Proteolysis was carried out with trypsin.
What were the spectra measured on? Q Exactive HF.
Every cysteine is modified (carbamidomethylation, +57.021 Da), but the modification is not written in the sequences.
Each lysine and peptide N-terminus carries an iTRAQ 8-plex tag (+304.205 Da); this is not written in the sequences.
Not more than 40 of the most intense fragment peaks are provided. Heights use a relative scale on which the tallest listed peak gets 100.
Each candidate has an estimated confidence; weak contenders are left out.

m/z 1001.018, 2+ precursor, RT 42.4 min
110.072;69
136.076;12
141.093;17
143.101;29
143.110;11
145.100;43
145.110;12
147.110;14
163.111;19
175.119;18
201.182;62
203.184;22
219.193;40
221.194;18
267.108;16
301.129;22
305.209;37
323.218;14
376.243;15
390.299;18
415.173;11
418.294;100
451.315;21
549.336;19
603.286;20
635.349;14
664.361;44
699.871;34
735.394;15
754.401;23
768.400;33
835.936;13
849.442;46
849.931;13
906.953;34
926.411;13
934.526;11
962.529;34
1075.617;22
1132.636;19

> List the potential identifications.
{"IMDANIIGHEHYNVA": "99%"}

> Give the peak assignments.
110.072 [immonium H]; 136.076 [immonium Y]; 267.108 [internal HE]; 301.129 [internal HY]; 390.299 [a1]; 415.173 [internal HYN]; 418.294 [b1]; 549.336 [b2]; 603.286 [y5]; 635.349 [b9^2]; 664.361 [b3]; 699.871 [b10^2]; 735.394 [b4]; 768.400 [b11^2]; 849.442 [b5]; 849.931 [b12^2]; 906.953 [b13^2]; 926.411 [y8]; 962.529 [b6]; 1075.617 [b7]; 1132.636 [b8]

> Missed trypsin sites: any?
There are none.